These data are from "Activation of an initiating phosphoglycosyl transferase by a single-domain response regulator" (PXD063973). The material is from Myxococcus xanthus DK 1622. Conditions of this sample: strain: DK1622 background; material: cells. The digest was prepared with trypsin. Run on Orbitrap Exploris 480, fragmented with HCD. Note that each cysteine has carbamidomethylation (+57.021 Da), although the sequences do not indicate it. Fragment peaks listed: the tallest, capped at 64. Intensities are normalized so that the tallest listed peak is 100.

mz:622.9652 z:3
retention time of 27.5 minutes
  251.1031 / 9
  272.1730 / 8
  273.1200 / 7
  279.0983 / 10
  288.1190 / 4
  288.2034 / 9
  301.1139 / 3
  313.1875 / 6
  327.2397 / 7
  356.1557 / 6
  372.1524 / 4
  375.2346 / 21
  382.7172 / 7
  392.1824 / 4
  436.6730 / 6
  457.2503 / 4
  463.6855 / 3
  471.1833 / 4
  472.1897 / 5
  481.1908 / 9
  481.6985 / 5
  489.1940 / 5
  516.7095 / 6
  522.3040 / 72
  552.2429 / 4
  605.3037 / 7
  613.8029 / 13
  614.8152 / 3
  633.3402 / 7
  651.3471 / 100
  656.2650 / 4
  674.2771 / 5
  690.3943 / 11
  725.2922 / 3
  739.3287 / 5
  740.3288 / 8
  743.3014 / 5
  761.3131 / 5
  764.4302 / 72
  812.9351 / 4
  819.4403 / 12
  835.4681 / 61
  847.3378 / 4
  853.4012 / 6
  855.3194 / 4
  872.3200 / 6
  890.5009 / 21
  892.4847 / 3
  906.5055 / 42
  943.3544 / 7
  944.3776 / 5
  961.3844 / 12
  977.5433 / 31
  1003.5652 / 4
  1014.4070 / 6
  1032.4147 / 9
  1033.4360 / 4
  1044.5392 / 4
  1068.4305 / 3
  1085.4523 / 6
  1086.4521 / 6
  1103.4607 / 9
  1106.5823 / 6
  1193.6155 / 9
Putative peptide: GQSTGDQSEAAALEFSLR
Assignment confidence: 98%
PTMs: none | Molecular formula: C77H123N23O31 | Precursor error: -0.9 ppm | Cleavages seen: 11 of 17 | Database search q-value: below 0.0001 | Protein match: carbonic anhydrase (cynT, Q1D328) | Position in protein: 74-91 | Precursor neutral mass: 1865.874 Da | Order not shown by the fragments: G1-S3, T4-Q7, L17-R18
Labelled peaks: 651.3471 y5, 522.3040 y4, 764.4302 y6, 835.4681 y7, 906.5055 y8, 977.5433 y9, 375.2346 y3, 961.3844 b10, 1032.4147 b11, 1103.4607 b12, 1193.6155 y11, 288.2034 y2, 273.1200 b3, 633.3402 y5-H2O, 382.7172 y6++, 1106.5823 y10, 1086.4521 b12-H2O isotope, 356.1557 b4-H2O, 1014.4070 b11-H2O, 1085.4523 b12-H2O, 743.3014 b8-H2O, 761.3131 b8, 674.2771 b7, 656.2650 b7-H2O, 288.1190 int SEA, 301.1139 int GDQ